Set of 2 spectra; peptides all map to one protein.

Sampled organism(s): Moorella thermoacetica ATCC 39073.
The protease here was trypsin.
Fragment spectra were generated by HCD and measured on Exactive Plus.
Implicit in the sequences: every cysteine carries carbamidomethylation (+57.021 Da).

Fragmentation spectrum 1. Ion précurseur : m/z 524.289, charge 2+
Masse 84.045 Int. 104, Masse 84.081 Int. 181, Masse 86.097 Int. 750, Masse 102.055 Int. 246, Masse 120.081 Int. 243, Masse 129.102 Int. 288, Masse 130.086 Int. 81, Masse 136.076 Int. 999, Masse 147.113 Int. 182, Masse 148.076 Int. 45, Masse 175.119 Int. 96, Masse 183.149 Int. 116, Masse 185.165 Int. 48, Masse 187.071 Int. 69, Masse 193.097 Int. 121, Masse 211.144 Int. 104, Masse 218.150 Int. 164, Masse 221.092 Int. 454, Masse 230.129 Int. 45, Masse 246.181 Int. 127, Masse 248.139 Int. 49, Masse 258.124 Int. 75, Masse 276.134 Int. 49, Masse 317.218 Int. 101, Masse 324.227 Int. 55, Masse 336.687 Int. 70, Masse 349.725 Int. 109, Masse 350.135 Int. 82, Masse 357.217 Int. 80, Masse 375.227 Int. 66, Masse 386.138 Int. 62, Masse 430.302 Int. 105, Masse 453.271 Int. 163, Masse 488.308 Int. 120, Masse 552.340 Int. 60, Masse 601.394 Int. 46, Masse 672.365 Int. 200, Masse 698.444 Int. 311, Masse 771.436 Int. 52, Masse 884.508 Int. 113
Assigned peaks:
136.076 imm(Y)
86.097 imm(L/I)
221.092 b2
698.444 y6
129.102 y1-H2O
102.055 imm(E)
147.113 y1
84.081 imm(K-NH3)
453.271 int(EPII)
246.181 y2
193.097 a2
488.308 y4
183.149 int(PI-CO)
884.508 y8
349.725 y6++
84.045 imm(E-H2O)
211.144 int(PI)
350.135 b3
130.086 y1-NH3
357.217 y3-H2O
187.071 int(GE)
375.227 y3
552.340 int(PIIEV)
324.227 int(PII)
601.394 y5
Possible sequences:
1. YGEPIIEVK	0.99

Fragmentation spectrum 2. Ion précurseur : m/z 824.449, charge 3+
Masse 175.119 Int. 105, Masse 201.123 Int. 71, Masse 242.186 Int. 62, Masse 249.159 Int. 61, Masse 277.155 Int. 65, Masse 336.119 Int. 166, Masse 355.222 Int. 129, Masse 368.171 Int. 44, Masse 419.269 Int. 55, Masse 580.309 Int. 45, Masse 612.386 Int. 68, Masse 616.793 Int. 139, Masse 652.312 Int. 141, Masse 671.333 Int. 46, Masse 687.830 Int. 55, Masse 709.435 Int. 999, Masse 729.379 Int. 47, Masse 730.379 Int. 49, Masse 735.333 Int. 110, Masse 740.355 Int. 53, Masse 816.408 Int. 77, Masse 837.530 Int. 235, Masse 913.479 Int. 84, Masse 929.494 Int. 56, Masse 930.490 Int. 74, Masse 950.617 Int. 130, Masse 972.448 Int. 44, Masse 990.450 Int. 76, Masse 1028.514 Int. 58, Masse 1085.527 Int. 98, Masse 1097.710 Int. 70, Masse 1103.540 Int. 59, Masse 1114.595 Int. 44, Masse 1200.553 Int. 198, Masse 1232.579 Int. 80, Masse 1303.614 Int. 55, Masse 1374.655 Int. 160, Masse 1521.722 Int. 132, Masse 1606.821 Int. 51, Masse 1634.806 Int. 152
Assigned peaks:
709.435 y6
837.530 y7
1374.655 b12
1634.806 b14
652.312 b11++
616.793 b10++
1521.722 b13
950.617 y8
355.222 y6++
175.119 y1
1085.527 b9-H2O
1232.579 b10
990.450 b8
201.123 a2
612.386 y5
242.186 int(LK)
1103.540 b9
419.269 y7++
687.830 b12++
1303.614 b11
1606.821 a14
972.448 b8-H2O
Possible sequences:
1. EVFAREEELEAAFLKPPQIVR	0.99

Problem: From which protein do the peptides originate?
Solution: ABC transporter related protein (Moth_0707, Q2RKL4).

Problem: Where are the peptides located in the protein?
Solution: YGEPIIEVK (297-305), EVFAREEELEAAFLKPPQIVR (521-541).

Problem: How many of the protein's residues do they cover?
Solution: 30 out of 568 residues (5%).